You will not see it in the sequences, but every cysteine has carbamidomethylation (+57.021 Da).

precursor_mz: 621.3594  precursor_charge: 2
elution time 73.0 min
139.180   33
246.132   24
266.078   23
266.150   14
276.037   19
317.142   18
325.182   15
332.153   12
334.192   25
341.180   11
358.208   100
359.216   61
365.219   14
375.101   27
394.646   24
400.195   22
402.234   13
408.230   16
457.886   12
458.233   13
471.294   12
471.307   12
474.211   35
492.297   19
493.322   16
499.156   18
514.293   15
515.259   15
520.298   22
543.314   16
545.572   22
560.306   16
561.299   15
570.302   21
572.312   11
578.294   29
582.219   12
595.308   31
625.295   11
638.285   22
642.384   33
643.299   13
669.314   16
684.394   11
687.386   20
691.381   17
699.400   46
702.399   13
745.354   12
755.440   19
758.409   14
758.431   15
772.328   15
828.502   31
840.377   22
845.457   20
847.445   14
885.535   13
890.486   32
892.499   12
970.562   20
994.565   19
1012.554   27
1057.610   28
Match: ALSSALDIIPNK
Certainty: probable, 90%
Formula: C55H96N14O18
Matched intensity: 17%
Backbone bonds with an ion: 4 of 11
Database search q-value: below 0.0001
From protein: TEL2-interacting protein 1 (tti1, O94600)
Position in protein: 168-179
Species: Schizosaccharomyces pombe
Order not shown by the fragments: A1-S3, S4-L6, D7-I8, P10-K12
Fragment matches:
y3	358.208
y6	699.400
y10-H2O++	520.298
y9	970.562
b6	543.314
y4	471.294
b4-H2O	341.180

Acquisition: This one is from Schizosaccharomyces pombe 927. Sample details: material: mitochondria; extract: anti-cMyc immunoprecipitate. The enzyme used for digestion was trypsin. Acquired on timsTOF Pro.